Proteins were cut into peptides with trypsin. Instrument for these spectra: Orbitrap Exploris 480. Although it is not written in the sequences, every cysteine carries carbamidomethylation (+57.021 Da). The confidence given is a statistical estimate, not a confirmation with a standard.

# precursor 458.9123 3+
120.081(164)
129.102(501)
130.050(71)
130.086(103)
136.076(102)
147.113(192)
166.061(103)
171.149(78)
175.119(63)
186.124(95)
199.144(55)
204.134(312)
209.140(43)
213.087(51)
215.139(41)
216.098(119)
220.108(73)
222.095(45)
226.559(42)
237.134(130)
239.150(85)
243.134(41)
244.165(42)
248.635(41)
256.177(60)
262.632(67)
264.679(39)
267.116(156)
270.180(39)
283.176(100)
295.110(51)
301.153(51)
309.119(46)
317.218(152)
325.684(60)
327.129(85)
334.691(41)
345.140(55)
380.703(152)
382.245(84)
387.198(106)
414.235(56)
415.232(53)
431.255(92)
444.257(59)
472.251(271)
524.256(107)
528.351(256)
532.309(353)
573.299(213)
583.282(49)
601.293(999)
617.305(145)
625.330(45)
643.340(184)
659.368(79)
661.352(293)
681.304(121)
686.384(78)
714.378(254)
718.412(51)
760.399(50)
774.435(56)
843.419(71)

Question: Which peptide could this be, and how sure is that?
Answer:
#1 VRSEELETNLGK: 0.99

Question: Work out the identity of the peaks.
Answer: 147.113 (y1) | 204.134 (y2) | 317.218 (y3) | 532.309 (y5) | 661.352 (y6) | 774.435 (y7) | 256.177 (b2) | 472.251 (b4) | 601.293 (b5) | 301.153 (b5^2) | 714.378 (b6) | 843.419 (b7) | 129.102 (y1-H2O) | 130.086 (y1-NH3) | 186.124 (y2-H2O) | 414.235 (y4-NH3) | 643.340 (y6-H2O) | 239.150 (b2-NH3) | 120.081 (b2-NH3^2) | 583.282 (b5-H2O) | 444.257 (a4) | 573.299 (a5) | 686.384 (a6) | 215.139 (int. EL-CO) | 216.098 (int. TN) | 243.134 (int. EL) | 327.129 (int. ETN-H2O) | 345.140 (int. ETN)

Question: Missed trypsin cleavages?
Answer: 1, after R2.